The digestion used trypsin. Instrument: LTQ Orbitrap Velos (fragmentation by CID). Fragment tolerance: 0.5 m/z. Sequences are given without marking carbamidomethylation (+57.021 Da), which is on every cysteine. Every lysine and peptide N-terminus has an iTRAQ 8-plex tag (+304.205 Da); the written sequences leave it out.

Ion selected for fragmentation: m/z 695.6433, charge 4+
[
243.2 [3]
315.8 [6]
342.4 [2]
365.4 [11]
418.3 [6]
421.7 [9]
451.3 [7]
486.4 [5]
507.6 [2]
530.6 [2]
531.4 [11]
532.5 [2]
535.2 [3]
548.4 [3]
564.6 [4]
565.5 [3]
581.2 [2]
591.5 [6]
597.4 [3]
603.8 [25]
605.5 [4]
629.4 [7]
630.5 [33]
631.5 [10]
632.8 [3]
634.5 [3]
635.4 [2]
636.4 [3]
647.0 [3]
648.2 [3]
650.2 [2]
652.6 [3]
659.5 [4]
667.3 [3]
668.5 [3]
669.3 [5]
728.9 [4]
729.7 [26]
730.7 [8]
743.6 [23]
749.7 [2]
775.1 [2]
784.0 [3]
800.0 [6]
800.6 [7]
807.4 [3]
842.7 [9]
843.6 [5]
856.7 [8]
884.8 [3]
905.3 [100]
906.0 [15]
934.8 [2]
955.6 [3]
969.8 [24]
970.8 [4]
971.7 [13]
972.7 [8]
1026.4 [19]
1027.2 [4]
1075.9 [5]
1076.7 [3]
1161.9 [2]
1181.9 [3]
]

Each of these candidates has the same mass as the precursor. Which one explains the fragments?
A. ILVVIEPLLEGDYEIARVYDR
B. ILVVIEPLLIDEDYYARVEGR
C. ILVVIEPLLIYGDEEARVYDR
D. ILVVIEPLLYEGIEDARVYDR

B, peptide ILVVIEPLLIDEDYYARVEGR. The counts of b and y ions that match are 17 for A, 19 for B, 17 for C and 17 for D.

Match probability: 0.99
Identified fragments: 365.4 (b4(2+)), 418.3 (b1), 531.4 (b2), 532.5 (b2 13C), 603.8 (y15(3+)), 629.4 (y10(2+)), 630.5 (b3), 631.5 (b3 13C), 729.7 (b4), 730.7 (b4 13C), 743.6 (y12(2+)), 800.0 (y13(2+)), 842.7 (b5), 843.6 (b5 13C), 856.7 (y14(2+)), 905.3 (y15(2+)), 969.8 (y16(2+)), 971.7 (b6), 972.7 (b6 13C), 1026.4 (y17(2+))